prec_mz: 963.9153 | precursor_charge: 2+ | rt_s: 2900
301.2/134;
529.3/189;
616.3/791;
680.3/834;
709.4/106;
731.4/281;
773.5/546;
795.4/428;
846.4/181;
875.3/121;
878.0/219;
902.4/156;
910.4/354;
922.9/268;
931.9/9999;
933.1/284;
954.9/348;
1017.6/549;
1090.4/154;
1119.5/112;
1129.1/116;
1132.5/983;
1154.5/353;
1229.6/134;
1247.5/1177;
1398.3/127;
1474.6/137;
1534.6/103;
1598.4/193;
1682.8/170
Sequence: [TMT6plex]-VAEEDEDDDGGIM[Oxidation]MR - 0.50; or [TMT6plex]-VAEEDEDDDGGIMM[Oxidation]R - 0.45
Too few site-determining ions to place the modification firmly.
From protein: Sodium/hydrogen exchanger 1 (SLC9A1, P19634); Protein's organism: Homo sapiens; Neutral mass: 1925.816 Da
Annotation under the best match: 680.3 = y6; 795.4 = y7; 910.4 = y8; 1154.5 = y10; 773.5 = b5; 1017.6 = b7; 1132.5 = b8; 1247.5 = b9; 1474.6 = b12; 1229.6 = b9-H2O; 954.9 = precursor-H2O++

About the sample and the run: The sample is from Homo sapiens. Experimental condition: fraction: 2. The digest was prepared with trypsin. Mass spectrometer Orbitrap Fusion Lumos, fragmentation CID. Fragments were measured at unit resolution, so match them within 0.5 m/z.